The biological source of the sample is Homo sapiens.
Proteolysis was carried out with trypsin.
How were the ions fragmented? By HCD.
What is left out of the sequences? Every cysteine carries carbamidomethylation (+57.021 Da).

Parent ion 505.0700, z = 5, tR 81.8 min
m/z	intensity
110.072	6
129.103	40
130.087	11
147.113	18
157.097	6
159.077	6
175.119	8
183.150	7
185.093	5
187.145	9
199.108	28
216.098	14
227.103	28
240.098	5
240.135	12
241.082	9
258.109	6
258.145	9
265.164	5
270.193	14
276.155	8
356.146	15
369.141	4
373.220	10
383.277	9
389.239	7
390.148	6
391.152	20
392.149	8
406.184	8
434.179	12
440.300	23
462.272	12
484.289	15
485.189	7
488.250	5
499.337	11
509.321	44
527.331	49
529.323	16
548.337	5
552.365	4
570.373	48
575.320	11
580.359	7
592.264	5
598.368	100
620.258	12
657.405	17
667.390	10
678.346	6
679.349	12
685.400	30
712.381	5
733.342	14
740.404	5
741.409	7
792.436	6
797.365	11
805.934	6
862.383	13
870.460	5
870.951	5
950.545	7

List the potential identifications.
  RILGSASPEEEQEKPILDRPTR [probable]

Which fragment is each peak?
157.097,int SP-CO
159.077,int SA
175.119,y1
185.093,int SP
199.108,int PT
216.098,int GSA
227.103,int PE
240.098,int EQ-H2O
240.135,int EK-H2O
258.109,int EQ
258.145,int EK
265.164,y4++
270.193,b2
356.146,int PEE
373.220,y3
383.277,b3
440.300,b4
484.289,y8++
485.189,int PEEE
499.337,a5
509.321,b5-H2O
527.331,b5
529.323,y4
548.337,y9++
570.373,a6
580.359,b6-H2O
598.368,b6
657.405,a7
667.390,b7-H2O
685.400,b7
740.404,y6-NH3
741.409,y12++
805.934,y13++
870.460,y14++
950.545,y8-NH3

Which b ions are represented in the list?
b2, b3, b4, b5, b6 and b7.